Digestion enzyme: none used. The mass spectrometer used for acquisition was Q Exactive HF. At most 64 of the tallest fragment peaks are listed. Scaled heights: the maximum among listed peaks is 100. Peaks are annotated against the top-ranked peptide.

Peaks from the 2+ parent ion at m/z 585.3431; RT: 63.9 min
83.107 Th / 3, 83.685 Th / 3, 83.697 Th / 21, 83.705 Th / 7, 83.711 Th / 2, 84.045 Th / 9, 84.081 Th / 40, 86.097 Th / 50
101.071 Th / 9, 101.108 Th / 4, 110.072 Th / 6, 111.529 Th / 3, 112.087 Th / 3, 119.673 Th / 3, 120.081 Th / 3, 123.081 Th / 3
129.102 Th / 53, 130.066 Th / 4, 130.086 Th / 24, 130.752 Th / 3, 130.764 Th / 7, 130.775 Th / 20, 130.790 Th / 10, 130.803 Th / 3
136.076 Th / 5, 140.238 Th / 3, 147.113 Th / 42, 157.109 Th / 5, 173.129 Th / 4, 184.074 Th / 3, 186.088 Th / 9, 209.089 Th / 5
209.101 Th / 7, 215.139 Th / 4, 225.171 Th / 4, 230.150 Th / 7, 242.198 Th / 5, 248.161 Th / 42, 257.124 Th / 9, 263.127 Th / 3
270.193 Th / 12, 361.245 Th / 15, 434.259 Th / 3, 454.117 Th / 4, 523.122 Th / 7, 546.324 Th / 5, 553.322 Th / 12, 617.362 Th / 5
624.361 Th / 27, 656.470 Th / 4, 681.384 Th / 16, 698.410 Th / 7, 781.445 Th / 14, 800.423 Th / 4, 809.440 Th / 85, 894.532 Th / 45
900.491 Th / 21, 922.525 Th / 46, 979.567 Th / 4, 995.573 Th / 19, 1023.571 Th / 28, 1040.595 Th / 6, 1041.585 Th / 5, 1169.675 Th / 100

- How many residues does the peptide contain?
  10 residues long.

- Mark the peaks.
  147.113: y1 +K, 248.161: y2 +T, 361.245: y3 +L, 546.324: y5 +GQ, 617.362: y6 +A, 900.491: y8 +PW, 270.193: b2 +RL, 553.322: b4 +PW, 624.361: b5 +A, 681.384: b6 +G, 809.440: b7 +Q, 922.525: b8 +L, 1023.571: b9 +T, 129.102: y1-18, 130.086: y1-17, 230.150: y2-18, 995.573: y9-18, 242.198: a2, 781.445: a7, 894.532: a8, 1169.675: prec, 186.088: GQ internal, 215.139: LT internal, 257.124: AGQ internal, 84.045: immonium Q-17, 84.081: immonium K-17, 86.097: immonium L/I, 101.071: immonium Q, 101.108: immonium K, 112.087: immonium R-17

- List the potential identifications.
  RLPWAGQLTK
Confidence: confident
Other contenders: none found

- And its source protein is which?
  Pre-B-cell leukemia transcription factor-interacting protein 1 (PBXIP1, Q96AQ6), residues 625 to 634.

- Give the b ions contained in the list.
  b2, b4, b5, b6, b7, b8 and b9.

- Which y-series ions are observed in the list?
  y1, y2, y3, y5, y6 and y8.

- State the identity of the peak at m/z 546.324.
  The ion y5 accounts for m/z 546.324: the last 5 residues (GQLTK), charge 1+.